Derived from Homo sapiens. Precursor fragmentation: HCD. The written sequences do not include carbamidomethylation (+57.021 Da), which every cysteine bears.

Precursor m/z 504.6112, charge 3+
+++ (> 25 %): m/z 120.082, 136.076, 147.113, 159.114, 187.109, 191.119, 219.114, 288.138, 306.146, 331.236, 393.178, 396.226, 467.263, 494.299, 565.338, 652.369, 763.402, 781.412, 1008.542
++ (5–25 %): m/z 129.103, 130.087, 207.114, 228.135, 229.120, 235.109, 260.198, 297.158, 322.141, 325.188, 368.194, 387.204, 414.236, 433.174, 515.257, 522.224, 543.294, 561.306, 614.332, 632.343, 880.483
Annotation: 147.113 y1 +K | 260.198 y2 +I | 331.236 y3 +A | 494.299 y4 +Y | 565.338 y5 +A | 652.369 y6 +S | 781.412 y7 +E | 880.483 y8 +V | 1008.542 y10 +GA | 219.114 b2 +AF | 306.146 b3 +S | 561.306 b6 +VVG | 632.343 b7 +A | 129.103 y1-H2O | 130.087 y1-NH3 | 763.402 y7-H2O | 467.263 y9-H2O++ | 288.138 b3-H2O | 387.204 b4-H2O | 543.294 b6-H2O | 614.332 b7-H2O | 191.119 a2 | 159.114 int. SV-CO | 187.109 int. SV | 207.114 int. FS-CO | 228.135 int. VGA | 229.120 int. VE | 235.109 int. FS | 322.141 int. SAY | 393.178 int. SAYA | 120.082 imm. F | 136.076 imm. Y
Top hit: AFSVVGAVESAYAIK (0.99)
Mods: none; Molecular formula: C70H110N16O21; Theoretical neutral mass: 1510.8031 Da; Precursor error: +5.7 ppm; Bond coverage: 12 of 14; Protein match: Cathepsin O (CTSO, P43234); Protein positions: 134-148; Taxon: Homo sapiens; Observed mass: 1510.812 Da